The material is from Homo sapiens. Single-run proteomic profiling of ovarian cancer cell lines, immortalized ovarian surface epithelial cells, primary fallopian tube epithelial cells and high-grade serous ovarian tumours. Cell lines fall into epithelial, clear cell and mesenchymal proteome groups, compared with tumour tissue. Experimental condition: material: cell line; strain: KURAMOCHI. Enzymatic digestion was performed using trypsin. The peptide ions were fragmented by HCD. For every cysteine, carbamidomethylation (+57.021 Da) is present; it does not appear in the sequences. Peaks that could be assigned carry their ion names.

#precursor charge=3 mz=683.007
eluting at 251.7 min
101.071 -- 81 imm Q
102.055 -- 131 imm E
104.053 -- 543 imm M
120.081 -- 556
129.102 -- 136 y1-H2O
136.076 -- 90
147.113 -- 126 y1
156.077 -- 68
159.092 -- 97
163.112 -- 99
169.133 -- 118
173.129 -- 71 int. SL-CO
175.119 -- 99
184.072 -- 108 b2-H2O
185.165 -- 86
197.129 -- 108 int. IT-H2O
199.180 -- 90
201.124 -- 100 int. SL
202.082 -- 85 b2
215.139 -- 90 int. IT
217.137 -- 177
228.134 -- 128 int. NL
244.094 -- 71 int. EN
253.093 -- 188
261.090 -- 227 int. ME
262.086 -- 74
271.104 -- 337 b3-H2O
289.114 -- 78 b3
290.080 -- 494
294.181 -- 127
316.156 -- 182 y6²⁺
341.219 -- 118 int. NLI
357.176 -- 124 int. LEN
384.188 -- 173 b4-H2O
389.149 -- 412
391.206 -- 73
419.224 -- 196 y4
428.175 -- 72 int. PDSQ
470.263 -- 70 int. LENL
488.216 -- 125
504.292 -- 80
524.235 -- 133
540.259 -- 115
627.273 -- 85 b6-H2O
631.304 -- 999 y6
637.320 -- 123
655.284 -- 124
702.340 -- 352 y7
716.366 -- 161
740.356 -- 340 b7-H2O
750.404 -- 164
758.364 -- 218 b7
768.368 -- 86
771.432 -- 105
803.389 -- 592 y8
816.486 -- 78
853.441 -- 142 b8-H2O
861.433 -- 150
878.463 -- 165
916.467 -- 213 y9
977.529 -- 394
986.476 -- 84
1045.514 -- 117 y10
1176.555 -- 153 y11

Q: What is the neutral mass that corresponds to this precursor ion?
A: 2045.999 Da, where the mass equals 3 times (m/z − 1.00728).

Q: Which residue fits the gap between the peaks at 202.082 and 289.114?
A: That is a gap of 87.032, so it matches serine (S) (residue mass 87.032).

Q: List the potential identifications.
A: [Carbamyl]-GTSLENLIMEITAPDSQGK
Match probability: 99%
Also possible: nothing close

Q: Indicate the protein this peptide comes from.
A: Microtubule-actin cross-linking factor 1, isoforms 1/2/3/4/5 (MACF1, Q9UPN3), residues 4390 to 4408.

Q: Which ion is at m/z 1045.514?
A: The annotation at m/z 1045.514 is y10, which stands for the last 10 residues (EITAPDSQGK), charge 1+.

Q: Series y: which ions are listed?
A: y1, y4, y6, y7, y8, y9, y10 and y11.